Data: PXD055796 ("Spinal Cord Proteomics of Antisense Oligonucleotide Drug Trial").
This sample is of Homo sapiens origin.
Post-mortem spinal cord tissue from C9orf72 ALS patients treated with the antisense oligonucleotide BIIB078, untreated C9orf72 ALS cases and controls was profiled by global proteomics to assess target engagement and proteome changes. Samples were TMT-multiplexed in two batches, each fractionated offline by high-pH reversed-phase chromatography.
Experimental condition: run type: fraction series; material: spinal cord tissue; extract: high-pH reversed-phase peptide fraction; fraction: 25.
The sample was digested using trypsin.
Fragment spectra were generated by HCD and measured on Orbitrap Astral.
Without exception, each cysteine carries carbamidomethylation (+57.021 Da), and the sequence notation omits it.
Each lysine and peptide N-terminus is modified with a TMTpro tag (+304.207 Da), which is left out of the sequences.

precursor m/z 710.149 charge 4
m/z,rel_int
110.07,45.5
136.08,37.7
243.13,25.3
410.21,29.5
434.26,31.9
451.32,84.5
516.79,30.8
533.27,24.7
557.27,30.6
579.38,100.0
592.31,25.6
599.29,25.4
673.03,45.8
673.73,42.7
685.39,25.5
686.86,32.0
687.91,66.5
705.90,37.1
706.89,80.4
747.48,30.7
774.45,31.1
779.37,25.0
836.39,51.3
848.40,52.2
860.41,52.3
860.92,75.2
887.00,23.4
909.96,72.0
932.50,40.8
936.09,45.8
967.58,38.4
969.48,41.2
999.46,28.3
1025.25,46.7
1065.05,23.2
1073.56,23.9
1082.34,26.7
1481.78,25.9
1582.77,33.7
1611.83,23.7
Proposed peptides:
  ECANGYLELLDHVLLTLQK 0.99
Modifications: only the fixed ones; Theoretical neutral mass: 2836.5654 Da; Intensity explained: 44%; Bond coverage: 10 of 18; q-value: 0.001; Protein: Talin-1 (TLN1, Q9Y490)
Fragment ions: 110.07 = H immonium | 136.08 = Y immonium | 434.26 = b1 | 451.32 = y1 | 579.38 = y2 | 705.90 = parent-NH3^4 | 779.37 = b4 | 836.39 = b5 | 860.41 = b12^2 | 860.92 = b12^2 M+1 | 909.96 = b13^2 | 999.46 = b6 | 1065.05 = b16-NH3^2 | 1073.56 = b16^2 | 1582.77 = b11